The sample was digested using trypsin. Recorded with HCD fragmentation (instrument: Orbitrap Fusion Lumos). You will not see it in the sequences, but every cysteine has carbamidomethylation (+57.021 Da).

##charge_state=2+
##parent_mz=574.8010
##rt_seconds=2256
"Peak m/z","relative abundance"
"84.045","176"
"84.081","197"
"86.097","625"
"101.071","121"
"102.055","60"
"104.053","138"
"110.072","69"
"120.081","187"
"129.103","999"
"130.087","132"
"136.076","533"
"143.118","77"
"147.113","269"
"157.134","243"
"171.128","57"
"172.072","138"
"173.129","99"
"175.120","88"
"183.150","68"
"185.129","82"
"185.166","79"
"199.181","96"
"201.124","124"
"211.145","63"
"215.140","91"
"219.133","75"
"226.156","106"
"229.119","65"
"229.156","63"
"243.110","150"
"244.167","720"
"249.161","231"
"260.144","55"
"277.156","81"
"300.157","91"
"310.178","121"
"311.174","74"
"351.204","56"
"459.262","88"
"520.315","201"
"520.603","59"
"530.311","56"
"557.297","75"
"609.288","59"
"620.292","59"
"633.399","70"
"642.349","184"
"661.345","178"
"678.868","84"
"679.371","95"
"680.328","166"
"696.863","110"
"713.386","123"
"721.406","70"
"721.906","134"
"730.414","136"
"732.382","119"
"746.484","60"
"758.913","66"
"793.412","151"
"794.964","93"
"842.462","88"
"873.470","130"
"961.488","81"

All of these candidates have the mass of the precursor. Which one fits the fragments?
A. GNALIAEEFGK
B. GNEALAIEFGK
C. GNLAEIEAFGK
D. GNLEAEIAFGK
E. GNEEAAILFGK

Choose A, GNALIAEEFGK.

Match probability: 0.99
Assigned peaks: y1 = 147.113 | y3 = 351.204 | y5 = 609.288 | y6 = 680.328 | y7 = 793.412 | b2 = 172.072 | b3 = 243.110 | y1-H2O = 129.103 | y1-NH3 = 130.087 | imm(E-H2O) = 84.045 | imm(K-NH3) = 84.081 | imm(L/I) = 86.097 | imm(E) = 102.055 | imm(F) = 120.081